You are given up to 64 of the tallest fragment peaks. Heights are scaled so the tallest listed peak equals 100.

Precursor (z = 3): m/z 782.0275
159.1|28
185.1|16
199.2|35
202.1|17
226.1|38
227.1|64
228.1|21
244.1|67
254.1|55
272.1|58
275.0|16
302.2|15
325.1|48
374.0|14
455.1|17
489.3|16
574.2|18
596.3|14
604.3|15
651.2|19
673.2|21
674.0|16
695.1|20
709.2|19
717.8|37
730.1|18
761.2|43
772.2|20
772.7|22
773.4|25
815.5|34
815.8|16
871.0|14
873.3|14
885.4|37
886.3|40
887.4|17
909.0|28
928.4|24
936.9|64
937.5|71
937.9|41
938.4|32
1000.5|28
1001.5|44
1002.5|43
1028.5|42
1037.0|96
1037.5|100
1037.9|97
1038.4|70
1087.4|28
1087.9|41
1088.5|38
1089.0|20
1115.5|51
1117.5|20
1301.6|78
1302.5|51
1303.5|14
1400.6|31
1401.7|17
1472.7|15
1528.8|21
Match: [Carbamidomethyl]-LTAEGGETGAVWDDGSHDDVKK, more likely than not
Precursor neutral mass: 2343.061 Da
Peak identities: 159.1 -> immonium W, 244.1 -> a(2), 254.1 -> b(2)-18, 272.1 -> b(2), 275.0 -> y(2), 325.1 -> b(3)-18, 374.0 -> y(3), 489.3 -> y(4), 604.3 -> y(5), 651.2 -> y(11)^2, 673.2 -> b(13)^2, 815.5 -> y(15)^2, 871.0 -> b(17)^2 or y(16)-18^2, 873.3 -> b(9), 885.4 -> y(8), 936.9 -> y(18)^2, 1000.5 -> y(9), 1001.5 -> y(19)^2, 1037.0 -> y(20)^2, 1087.9 -> y(21)^2, 1115.5 -> y(10), 1301.6 -> y(11), 1302.5 -> y(11) 13C, 1400.6 -> y(12), 1401.7 -> y(12) 13C, 1528.8 -> y(14)

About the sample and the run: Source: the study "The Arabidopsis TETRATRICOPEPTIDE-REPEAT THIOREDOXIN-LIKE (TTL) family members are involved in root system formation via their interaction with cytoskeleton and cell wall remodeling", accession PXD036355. Source species: Arabidopsis thaliana. Sample conditions: material: seedlings (2-week-old); extract: anti-GFP immunoprecipitate. The proteins had been digested by trypsin. Measurements were performed with Orbitrap Fusion as the instrument. Fragments were measured at unit resolution, so match them within 0.5 m/z.